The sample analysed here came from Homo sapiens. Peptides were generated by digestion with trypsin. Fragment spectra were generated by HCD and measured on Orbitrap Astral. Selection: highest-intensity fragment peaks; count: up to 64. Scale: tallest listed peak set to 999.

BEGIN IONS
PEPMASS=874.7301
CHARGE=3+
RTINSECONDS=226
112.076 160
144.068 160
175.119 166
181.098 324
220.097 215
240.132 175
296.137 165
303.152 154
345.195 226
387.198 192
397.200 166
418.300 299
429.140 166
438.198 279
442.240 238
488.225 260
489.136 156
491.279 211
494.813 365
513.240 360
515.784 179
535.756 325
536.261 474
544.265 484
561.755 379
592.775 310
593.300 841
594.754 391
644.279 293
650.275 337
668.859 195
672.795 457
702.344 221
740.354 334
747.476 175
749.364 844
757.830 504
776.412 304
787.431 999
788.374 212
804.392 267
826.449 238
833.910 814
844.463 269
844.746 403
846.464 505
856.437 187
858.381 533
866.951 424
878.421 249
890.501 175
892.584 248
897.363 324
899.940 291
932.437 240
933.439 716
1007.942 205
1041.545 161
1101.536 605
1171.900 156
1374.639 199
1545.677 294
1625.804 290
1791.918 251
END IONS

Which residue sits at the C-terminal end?
Arginine [R].

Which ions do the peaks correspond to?
175.119 y1+ +R; 303.152 y5++; 878.421 y7+ +LC(cam); 593.300 b2+ +(tmtpro)-C(cam)Q; 804.392 b4+ +PN; 933.439 b5+ +E; 535.756 b6++ +H; 592.775 b7++ +N; 672.795 b8++ +C(cam); 757.830 b10++ +LG; 442.240 y4-CH4SO+; 488.225 y4-H2O+; 1101.536 y10-CH4SO+; 1374.639 y12-CH4SO+

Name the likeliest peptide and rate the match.
(tmtpro)-C(cam)QPNEHNC(cam)LGTELC(cam)VPM(ox)SR
Posterior probability: 0.99
Next best: nothing close

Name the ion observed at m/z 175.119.
m/z 175.119 is identified as y1+, representing the last residue (R), charge 1+.

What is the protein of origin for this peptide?
Prolow-density lipoprotein receptor-related protein 1 (LRP1, Q07954), residues 72 to 90.

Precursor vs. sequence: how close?
The theoretical value, m/z 874.7333, yields a relative error of -3.6 ppm.

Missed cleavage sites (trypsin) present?
No missed cleavages.